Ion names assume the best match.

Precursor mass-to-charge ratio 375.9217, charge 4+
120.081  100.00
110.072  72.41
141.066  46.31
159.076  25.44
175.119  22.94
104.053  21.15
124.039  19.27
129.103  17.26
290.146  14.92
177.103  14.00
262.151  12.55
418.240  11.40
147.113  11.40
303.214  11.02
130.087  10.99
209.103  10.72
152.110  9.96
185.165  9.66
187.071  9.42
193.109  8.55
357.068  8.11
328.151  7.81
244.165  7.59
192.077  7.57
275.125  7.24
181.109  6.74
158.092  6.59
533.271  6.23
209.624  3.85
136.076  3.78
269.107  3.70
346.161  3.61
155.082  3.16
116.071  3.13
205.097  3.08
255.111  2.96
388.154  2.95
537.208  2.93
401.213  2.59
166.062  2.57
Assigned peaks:
104.053,imm M
110.072,imm H
120.081,imm F
129.103,y1-18
130.087,y1-17
147.113,y1
152.110,y2^2+
159.076,a2
177.103,int GF-28
181.109,int AH-28
187.071,b2
205.097,int GF
209.103,int AH
209.624,y3^2+
269.107,int HM
275.125,int HH
303.214,y2
346.161,int AHH
401.213,y3-17
418.240,y3
533.271,y4
Best candidate: GEAHHMGFTDDRK
ID confidence: 0.90
Modifications: none
Chemical formula: C62H93N21O21S
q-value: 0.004
Protein: Methanethiol oxidase (F7D13_05165, A0ABX6EF99)
Location: 86-98
Measured neutral mass: 1499.658 Da
Residues the ladder does not order: G1-E2, A3-T9

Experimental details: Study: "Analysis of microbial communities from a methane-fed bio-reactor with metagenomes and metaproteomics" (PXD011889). Protease: trypsin. The peptide ions were fragmented by HCD; the mass spectrometer was Q Exactive Plus.